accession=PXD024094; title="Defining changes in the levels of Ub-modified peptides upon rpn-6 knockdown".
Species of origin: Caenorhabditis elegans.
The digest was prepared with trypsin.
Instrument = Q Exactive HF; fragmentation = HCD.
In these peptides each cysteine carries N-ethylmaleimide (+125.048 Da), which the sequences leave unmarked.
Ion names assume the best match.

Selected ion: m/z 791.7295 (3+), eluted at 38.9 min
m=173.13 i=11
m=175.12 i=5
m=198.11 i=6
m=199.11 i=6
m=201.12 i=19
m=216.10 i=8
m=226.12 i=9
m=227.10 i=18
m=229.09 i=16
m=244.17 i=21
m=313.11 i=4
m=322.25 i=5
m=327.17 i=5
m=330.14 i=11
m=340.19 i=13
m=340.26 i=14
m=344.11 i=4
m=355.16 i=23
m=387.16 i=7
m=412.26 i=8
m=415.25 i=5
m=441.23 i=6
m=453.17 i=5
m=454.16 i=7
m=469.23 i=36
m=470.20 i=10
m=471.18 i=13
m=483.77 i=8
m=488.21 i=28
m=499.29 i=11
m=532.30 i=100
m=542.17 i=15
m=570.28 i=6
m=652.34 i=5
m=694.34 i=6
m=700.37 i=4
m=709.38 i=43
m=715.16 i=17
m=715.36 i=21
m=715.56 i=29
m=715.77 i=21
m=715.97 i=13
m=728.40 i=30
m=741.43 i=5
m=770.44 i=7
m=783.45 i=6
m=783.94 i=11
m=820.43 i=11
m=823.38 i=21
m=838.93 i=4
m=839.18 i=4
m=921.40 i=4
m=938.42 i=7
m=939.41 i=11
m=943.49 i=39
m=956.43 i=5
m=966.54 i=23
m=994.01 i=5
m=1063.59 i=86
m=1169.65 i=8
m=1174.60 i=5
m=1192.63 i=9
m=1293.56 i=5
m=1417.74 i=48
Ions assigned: 244.17: y2 +PK, 412.26: y4 +PA, 499.29: y5 +S, 741.43: y6 +K[GG], 966.54: y8 +PQ, 483.77: y8²⁺, 1063.59: y9 +P, 532.30: y9²⁺, 1192.63: y10 +E, 1417.74: y13 +PGA, 709.38: y13²⁺, 943.49: y17²⁺, 994.01: y18²⁺ +T, 387.16: b4, 488.21: b5 +T, 956.43: b9, 700.37: y13-H2O²⁺, 470.20: b5-H2O, 471.18: b5-NH3, 938.42: b9-H2O, 939.41: b9-NH3, 1293.56: b13-NH3, 199.11: TP internal, 216.10: NT internal, 226.12: PQ internal, 227.10: PE internal, 229.09: NN internal, 330.14: NNT internal, 340.19: PEL internal, 355.16: EPGA internal, 441.23: TPEL internal, 469.23: PELE internal, 652.34: PPQK[GG]S internal
Sequence: SANNTPELEPGAEPPQK[GG]SPAPK
How sure: fairly confident
Precursor error: +2.5 ppm
Explained intensity: 66%
Cleavages seen: 10 of 21
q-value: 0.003
Source protein: Intersectin-1 (itsn-1, A0A0K3AS36)
Stretches of unproven order: S1-N4, P6-E9, P10-A12, P15-Q16, P19-A20, P21-K22